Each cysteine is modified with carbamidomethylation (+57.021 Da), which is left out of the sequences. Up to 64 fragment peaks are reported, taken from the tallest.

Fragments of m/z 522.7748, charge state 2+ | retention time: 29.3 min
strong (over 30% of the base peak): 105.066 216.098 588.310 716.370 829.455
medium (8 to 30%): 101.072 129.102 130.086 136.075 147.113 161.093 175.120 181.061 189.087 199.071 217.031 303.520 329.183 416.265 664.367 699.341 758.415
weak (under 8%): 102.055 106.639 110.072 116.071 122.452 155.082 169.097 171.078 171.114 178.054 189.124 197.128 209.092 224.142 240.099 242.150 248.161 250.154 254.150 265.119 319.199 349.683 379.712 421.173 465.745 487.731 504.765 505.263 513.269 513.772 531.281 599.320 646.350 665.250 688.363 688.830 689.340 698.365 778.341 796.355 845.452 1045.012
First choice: SQIQGDQLR (0.99)
Molecular formula: C42H73N15O16 | Theoretical neutral mass: 1043.5360 Da | Mass error: -0.9 ppm | Share of listed intensity explained: 47% | Bond coverage: 5 of 8 | Protein: Nucleotide-binding protein KB449_14280 (KB449_14280, A0ABT6TH32) | Location: 124-132 | Neutral mass: 1043.535 Da | Order not fixed by the main ion series: S1-Q2, G5-D6, Q7-L8
Fragment ions: 101.072 Imm-Q, 175.120 y1, 199.071 b2-NH3, 216.098 b2, 242.150 int. QI, 329.183 b3, 349.683 y6-H2O^2, 416.265 y3, 513.772 prec-H2O^2, 588.310 y5, 698.365 y6-H2O, 699.341 y6-NH3, 716.370 y6, 829.455 y7

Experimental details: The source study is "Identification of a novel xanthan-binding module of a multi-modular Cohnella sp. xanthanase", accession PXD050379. The sample was prepared from Cohnella sp. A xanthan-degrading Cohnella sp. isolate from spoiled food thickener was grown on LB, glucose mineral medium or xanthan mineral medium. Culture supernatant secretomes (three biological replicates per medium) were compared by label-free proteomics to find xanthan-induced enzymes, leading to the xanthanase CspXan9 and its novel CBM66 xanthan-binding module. The sample: strain: 56 VKM B-36720; genome: JAZDQE000000000; material: culture supernatant (secretome); extract: in-gel tryptic digest. The peptides come from proteins digested with trypsin. The mass spectrometer used was Q Exactive HF, with HCD as the fragmentation method.